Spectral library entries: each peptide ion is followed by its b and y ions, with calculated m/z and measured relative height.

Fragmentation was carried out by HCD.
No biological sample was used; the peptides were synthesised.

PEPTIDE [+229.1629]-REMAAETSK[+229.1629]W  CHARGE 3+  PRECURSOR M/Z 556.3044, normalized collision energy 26
m/z: 950.514; Int: 178 <y6+>
m/z: 879.477; Int: 206 <y5+>
m/z: 788.429; Int: 151 <b5+>
m/z: 750.435; Int: 987 <y4+>
m/z: 731.908; Int: 589 <b9++>
m/z: 649.387; Int: 603 <y3+>
m/z: 562.355; Int: 466 <y2+>
m/z: 553.279; Int: 342 <b8++>
m/z: 509.763; Int: 548 <b7++>
m/z: 459.239; Int: 1000 <b6++>
m/z: 394.718; Int: 178 <b5++>
m/z: 359.199; Int: 151 <b4++>
m/z: 258.161; Int: 164 <b2++>
m/z: 205.097; Int: 178 <y1+>

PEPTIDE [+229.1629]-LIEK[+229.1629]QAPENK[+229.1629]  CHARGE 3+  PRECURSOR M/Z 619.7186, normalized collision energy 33
m/z: 1141.734; Int: 31 <b6+>
m/z: 915.510; Int: 31 <y6+>
m/z: 787.451; Int: 109 <y5+>
m/z: 757.951; Int: 234 <y9++>
m/z: 741.440; Int: 31 <b9++>
m/z: 716.414; Int: 594 <y4+>
m/z: 701.409; Int: 156 <y8++>
m/z: 684.419; Int: 125 <b8++>
m/z: 636.887; Int: 188 <y7++>
m/z: 585.381; Int: 109 <b3+>
m/z: 571.371; Int: 1000 <b6++>
m/z: 535.852; Int: 375 <b5++>
m/z: 490.319; Int: 125 <y2+>
m/z: 471.823; Int: 109 <b4++>
m/z: 456.338; Int: 62 <b2+>
m/z: 376.276; Int: 141 <y1+>
m/z: 358.711; Int: 31 <y4++>
m/z: 343.254; Int: 156 <b1+>

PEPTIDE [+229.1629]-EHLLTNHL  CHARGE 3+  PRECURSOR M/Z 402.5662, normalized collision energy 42
m/z: 722.440; Int: 10 <b4+>
m/z: 609.356; Int: 120 <b3+>
m/z: 496.272; Int: 780 <b2+>
m/z: 484.251; Int: 30 <y4+>
m/z: 383.204; Int: 30 <y3+>
m/z: 359.213; Int: 1000 <b1+>
m/z: 305.182; Int: 50 <b3++>
m/z: 269.161; Int: 230 <y2+>
m/z: 248.639; Int: 140 <b2++>
m/z: 132.102; Int: 20 <y1+>

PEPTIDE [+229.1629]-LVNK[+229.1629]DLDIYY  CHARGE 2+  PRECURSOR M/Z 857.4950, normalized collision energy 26
m/z: 1371.736; Int: 30 <y9+>
m/z: 1369.846; Int: 20 <b8+>
m/z: 1272.667; Int: 20 <y8+>
m/z: 1256.761; Int: 20 <b7+>
m/z: 1028.651; Int: 10 <b5+>
m/z: 766.958; Int: 590 <b9++>
m/z: 685.426; Int: 590 <b8++>
m/z: 628.884; Int: 1000 <b7++>
m/z: 571.371; Int: 80 <b6++>
m/z: 556.366; Int: 10 <b3+>
m/z: 514.829; Int: 290 <b5++>
m/z: 442.323; Int: 40 <b2+>
m/z: 345.145; Int: 30 <y2+>
m/z: 343.254; Int: 60 <b1+>

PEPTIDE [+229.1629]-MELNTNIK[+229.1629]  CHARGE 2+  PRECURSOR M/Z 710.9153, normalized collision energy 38
m/z: 1060.620; Int: 150 <y7+>
m/z: 1045.555; Int: 170 <b7+>
m/z: 932.471; Int: 360 <b6+>
m/z: 931.577; Int: 190 <y6+>
m/z: 818.493; Int: 260 <y5+>
m/z: 717.380; Int: 390 <b4+>
m/z: 704.450; Int: 270 <y4+>
m/z: 603.403; Int: 140 <y3+>
m/z: 603.337; Int: 240 <b3+>
m/z: 490.253; Int: 1000 <b2+>
m/z: 489.360; Int: 330 <y2+>
m/z: 376.276; Int: 900 <y1+>
m/z: 361.211; Int: 530 <b1+>

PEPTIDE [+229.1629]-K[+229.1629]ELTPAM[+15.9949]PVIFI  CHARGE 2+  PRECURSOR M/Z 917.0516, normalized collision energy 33
m/z: 1441.849; Int: 10 <b9+>
m/z: 1245.728; Int: 130 <b7+>
m/z: 1098.692; Int: 70 <b6+>
m/z: 930.602; Int: 150 <b4+>
m/z: 851.504; Int: 40 <b11++>
m/z: 829.555; Int: 40 <b3+>
m/z: 777.970; Int: 280 <b10++>
m/z: 721.428; Int: 810 <b9++>
m/z: 716.471; Int: 30 <b2+>
m/z: 671.894; Int: 90 <b8++>
m/z: 623.367; Int: 1000 <b7++>
m/z: 588.376; Int: 60 <y5+>
m/z: 587.428; Int: 20 <b1+>
m/z: 549.850; Int: 190 <b6++>
m/z: 392.254; Int: 20 <y3+>
m/z: 279.170; Int: 70 <y2+>

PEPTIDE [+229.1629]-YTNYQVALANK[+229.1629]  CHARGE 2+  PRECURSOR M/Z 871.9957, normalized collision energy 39
m/z: 1367.716; Int: 40 <b10+>
m/z: 1350.758; Int: 90 <y10+>
m/z: 1253.673; Int: 110 <b9+>
m/z: 1249.710; Int: 70 <y9+>
m/z: 1182.636; Int: 230 <b8+>
m/z: 1135.667; Int: 100 <y8+>
m/z: 1069.552; Int: 590 <b7+>
m/z: 998.514; Int: 530 <b6+>
m/z: 972.604; Int: 180 <y7+>
m/z: 899.446; Int: 1000 <b5+>
m/z: 844.545; Int: 360 <y6+>
m/z: 771.387; Int: 550 <b4+>
m/z: 745.477; Int: 800 <y5+>
m/z: 674.440; Int: 500 <y4+>
m/z: 608.324; Int: 770 <b3+>
m/z: 561.356; Int: 840 <y3+>
m/z: 494.281; Int: 480 <b2+>
m/z: 490.319; Int: 730 <y2+>
m/z: 393.234; Int: 940 <b1+>
m/z: 376.276; Int: 710 <y1+>